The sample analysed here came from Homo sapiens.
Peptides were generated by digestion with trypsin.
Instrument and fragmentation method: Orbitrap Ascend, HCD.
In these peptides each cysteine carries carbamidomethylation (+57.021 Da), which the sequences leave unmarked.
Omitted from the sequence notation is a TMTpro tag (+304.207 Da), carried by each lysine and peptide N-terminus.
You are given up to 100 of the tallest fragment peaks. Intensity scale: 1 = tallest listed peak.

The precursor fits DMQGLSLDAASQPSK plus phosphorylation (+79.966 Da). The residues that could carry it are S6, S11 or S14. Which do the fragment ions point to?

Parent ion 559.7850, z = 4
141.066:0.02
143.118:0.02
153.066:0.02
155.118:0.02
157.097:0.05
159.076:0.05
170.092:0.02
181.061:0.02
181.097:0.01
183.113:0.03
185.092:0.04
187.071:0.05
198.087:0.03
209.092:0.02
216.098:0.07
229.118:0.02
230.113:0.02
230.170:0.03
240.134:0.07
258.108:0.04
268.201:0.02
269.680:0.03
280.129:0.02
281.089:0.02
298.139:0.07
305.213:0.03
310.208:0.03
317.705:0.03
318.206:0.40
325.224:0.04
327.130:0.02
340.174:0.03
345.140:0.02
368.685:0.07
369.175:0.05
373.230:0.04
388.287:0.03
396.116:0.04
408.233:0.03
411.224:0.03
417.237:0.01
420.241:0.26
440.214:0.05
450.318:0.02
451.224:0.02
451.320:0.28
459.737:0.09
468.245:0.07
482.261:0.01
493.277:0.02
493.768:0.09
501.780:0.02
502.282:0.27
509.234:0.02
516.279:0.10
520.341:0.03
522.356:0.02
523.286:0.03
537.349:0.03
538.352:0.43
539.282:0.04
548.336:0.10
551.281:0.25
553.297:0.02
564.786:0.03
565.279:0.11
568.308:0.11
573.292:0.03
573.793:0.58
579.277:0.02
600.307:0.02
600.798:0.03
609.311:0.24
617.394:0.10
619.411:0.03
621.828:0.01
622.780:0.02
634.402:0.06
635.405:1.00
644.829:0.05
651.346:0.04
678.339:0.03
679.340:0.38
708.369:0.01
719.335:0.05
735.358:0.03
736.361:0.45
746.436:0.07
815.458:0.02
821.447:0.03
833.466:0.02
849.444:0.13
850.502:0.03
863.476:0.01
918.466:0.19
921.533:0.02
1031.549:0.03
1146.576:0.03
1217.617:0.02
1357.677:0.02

Modification at S6 explains y5 at 850.502 and y6 at 921.533; modification at S11 does not. Compatible with y3^2+ at 318.206, y2 at 538.352 and y3 at 635.405: S6. Not compatible: S14. site: S6 | peptide: DMQGLS(+79.97)LDAASQPSK.

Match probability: 99%
Fragment assignments: {"141.066": "int(AS-H2O)", "157.097": "int(PS-CO)", "159.076": "int(AS)", "185.092": "int(PS)", "187.071": "int(DA)", "198.087": "int(SQ-H2O)", "216.098": "int(SQ)", "229.118": "int(LD)", "230.113": "int(AAS)", "258.108": "int(DAA)", "269.680": "y2^2+", "281.089": "int(LS(+79.97))", "305.213": "tag ion", "318.206": "y3^2+", "345.140": "int(DAAS)", "373.230": "y4-H2O^2+", "396.116": "int(S(+79.97)LD)", "417.237": "y5-NH3^2+", "420.241": "b1", "451.320": "y1", "520.341": "y2-H2O", "523.286": "a2", "538.352": "y2", "551.281": "b2", "617.394": "y3-H2O", "635.405": "y3", "651.346": "a3", "679.340": "b3", "708.369": "a4", "719.335": "b4-NH3", "736.361": "b4", "746.436": "y4-NH3", "821.447": "a5", "833.466": "y5-NH3", "849.444": "b5", "850.502": "y5", "918.466": "b6-H3PO4", "921.533": "y6", "1031.549": "b7-H3PO4", "1146.576": "b8-H3PO4", "1217.617": "b9-H3PO4"}